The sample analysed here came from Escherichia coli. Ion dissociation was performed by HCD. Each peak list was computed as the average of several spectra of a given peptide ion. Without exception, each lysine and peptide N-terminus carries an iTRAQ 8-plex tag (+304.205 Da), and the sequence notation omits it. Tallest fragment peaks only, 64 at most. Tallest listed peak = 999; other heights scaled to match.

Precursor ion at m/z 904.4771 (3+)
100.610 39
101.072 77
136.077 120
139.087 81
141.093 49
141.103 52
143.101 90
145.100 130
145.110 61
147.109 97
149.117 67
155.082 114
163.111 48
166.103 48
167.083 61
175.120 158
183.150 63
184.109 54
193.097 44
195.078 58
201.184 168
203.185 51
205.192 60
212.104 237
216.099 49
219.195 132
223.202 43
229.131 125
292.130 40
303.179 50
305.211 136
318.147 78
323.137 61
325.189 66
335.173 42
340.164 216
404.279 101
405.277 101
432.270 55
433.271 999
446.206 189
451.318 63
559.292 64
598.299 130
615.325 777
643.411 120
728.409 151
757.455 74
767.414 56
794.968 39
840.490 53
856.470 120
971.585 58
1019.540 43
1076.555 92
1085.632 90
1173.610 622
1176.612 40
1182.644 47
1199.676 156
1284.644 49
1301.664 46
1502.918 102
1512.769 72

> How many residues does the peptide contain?
A total of 21 residues.

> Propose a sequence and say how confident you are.
QPINTLNNPNQPGYQIPSQQR - confident, 99%

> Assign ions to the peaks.
101.072 = Q immonium; 136.077 = Y immonium; 155.082 = int PG; 175.120 = y(1); 184.109 = int NP-CO; 212.104 = int NP; 216.099 = int NT; 292.130 = int YQ; 303.179 = y(2); 305.211 = whole tag; 318.147 = int PGY; 325.189 = int PIN; 340.164 = int PNQ; 405.277 = a(1); 433.271 = b(1); 446.206 = int QPGY; 559.292 = int PGYQI; 598.299 = y(5)-NH3; 615.325 = y(5); 643.411 = b(3); 728.409 = y(6); 757.455 = b(4); 840.490 = b(5)-H2O; 856.470 = y(7); 971.585 = b(6); 1019.540 = y(8); 1076.555 = y(9); 1085.632 = b(7); 1173.610 = y(10); 1182.644 = b(8)-NH3; 1199.676 = b(8); 1284.644 = y(11)-NH3; 1301.664 = y(11); 1512.769 = y(13)